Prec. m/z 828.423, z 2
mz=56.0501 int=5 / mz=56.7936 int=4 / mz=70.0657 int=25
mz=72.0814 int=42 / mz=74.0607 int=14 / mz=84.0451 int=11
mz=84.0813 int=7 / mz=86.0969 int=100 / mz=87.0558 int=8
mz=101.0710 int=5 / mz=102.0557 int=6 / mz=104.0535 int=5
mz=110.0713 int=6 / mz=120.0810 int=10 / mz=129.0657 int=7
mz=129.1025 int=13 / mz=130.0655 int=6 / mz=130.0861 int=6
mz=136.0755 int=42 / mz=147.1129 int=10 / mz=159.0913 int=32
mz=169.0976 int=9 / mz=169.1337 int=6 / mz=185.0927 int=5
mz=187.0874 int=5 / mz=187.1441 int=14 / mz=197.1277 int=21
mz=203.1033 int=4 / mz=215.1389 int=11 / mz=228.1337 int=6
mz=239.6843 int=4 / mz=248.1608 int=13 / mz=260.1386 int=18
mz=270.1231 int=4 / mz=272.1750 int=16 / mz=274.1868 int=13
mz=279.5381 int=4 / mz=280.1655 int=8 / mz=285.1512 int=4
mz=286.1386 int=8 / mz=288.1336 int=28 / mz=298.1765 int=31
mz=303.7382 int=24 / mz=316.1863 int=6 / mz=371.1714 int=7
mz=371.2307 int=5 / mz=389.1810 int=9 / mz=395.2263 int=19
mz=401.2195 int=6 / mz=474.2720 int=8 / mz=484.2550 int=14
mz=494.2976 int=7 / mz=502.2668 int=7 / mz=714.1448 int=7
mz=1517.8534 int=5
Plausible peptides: {"ITTWIGDM(+15.99)VEVFTK": "99%"}
PTMs: oxidation on M8
Observed mass: 1654.831 Da
Ions assigned:
72.0814	imm(V)
74.0607	imm(T)
84.0451	imm(E-H2O)
84.0813	imm(K-NH3)
86.0969	imm(L/I)
102.0557	imm(E)
104.0535	imm(M)
120.0810	imm(F)
129.1025	y1-H2O
130.0861	y1-NH3
147.1129	y1
159.0913	imm(W)
185.0927	int TT-H2O
187.1441	a2
197.1277	b2-H2O
203.1033	int TT
215.1389	b2
248.1608	y2
260.1386	int TW-CO
270.1231	int TW-H2O
286.1386	int IGD
288.1336	int TW
298.1765	b3-H2O
316.1863	b3
371.1714	int TTW-H2O
389.1810	int TTW
395.2263	y3
401.2195	int TWI
474.2720	a4
484.2550	b4-H2O
494.2976	y4
502.2668	b4

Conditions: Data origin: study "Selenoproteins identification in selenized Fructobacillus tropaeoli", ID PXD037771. Organism(s): Fructobacillus tropaeoli. Proteins were cut into peptides with trypsin. Instrument: Q Exactive HF; fragmentation: HCD.